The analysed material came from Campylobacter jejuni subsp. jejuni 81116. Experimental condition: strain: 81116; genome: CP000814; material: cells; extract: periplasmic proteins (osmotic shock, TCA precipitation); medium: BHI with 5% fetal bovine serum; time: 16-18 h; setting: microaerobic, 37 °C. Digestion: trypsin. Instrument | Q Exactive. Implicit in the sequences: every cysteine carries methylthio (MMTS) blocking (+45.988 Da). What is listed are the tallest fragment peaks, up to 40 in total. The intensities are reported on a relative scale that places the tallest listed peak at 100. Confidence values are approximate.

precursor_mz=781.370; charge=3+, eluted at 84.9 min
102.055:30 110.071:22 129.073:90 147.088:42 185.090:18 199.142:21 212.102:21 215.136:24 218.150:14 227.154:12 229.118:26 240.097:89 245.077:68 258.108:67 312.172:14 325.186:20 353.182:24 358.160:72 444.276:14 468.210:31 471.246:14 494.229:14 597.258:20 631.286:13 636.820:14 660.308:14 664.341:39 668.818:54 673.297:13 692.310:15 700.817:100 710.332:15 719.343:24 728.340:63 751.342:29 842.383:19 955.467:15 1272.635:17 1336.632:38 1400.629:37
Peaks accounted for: 218.150 [y2+], 494.229 [y4+], 631.286 [y5+], 842.383 [y7+], 955.467 [y8+], 1400.629 [y12+], 700.817 [y12++], 751.342 [y13++], 258.108 [b2+], 728.340 [b6+], 664.341 [y6-CH4SO+], 1336.632 [y12-CH4SO+], 668.818 [y12-CH4SO++], 692.310 [y12-NH3++], 719.343 [y13-CH4SO++], 240.097 [b2-H2O+], 353.182 [b3-H2O+], 468.210 [b4-H2O+], 710.332 [b6-H2O+], 102.055 [a1+], 185.090 [internal-PS], 212.102 [internal-NP], 229.118 [internal-ID], 245.077 [internal-DE], 325.186 [internal-LNP], 358.160 [internal-IDE], 471.246 [internal-IDEI], 673.297 [internal-PSNM[Oxidation]LN], 110.071 [immonium H]
Candidates:
- EQIDEILTPSNM[Oxidation]LNPHM[Oxidation]EAK (0.90)
Modifications: oxidation on M12 and oxidation on M17; Chemical formula: C98H160N26O36S2; Calculated mass: 2341.0930 Da; Matched intensity: 78%; Cleavages seen: 9 of 19; Source protein: Aspartate ammonia-lyase (aspA, A0A5T2CP69); Organism: Campylobacter jejuni; Order not fixed by the main ion series: E1-Q2, I3-I6, P9-M12, N14-P15, M17-E18, A19-K20